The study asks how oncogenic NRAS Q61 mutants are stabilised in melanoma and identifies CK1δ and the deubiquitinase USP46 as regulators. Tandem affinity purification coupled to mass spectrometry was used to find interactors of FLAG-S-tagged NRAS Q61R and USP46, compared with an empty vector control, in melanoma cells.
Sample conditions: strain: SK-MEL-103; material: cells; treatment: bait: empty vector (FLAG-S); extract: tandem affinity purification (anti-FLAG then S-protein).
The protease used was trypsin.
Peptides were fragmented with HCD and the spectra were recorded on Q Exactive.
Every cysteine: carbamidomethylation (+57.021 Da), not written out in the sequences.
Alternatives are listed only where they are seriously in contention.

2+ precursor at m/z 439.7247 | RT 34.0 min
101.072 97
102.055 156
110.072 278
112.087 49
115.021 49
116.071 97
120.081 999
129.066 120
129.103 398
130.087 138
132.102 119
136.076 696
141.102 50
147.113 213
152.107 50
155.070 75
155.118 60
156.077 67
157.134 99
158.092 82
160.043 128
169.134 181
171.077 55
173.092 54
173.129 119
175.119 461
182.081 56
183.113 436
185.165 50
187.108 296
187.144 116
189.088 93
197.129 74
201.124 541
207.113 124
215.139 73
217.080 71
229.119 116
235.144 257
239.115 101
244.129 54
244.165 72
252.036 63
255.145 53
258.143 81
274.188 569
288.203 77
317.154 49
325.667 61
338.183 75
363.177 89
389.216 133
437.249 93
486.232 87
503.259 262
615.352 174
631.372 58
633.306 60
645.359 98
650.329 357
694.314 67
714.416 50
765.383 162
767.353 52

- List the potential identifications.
  - EVFNDVR [0.98]

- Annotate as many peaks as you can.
  * 102.055 = a1
* 112.087 = imm. R-NH3
* 120.081 = imm. F
* 158.092 = y1-NH3
* 175.119 = y1
* 201.124 = a2
* 229.119 = b2
* 274.188 = y2
* 317.154 = y5-NH3^2
* 325.667 = y5^2
* 389.216 = y3
* 486.232 = y4-NH3
* 503.259 = y4
* 633.306 = y5-NH3
* 650.329 = y5

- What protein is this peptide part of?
  F-actin-capping protein subunit alpha-1 (CAPZA1, P52907), residues 31 to 37 (shared; other genes: 1).

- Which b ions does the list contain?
  b2.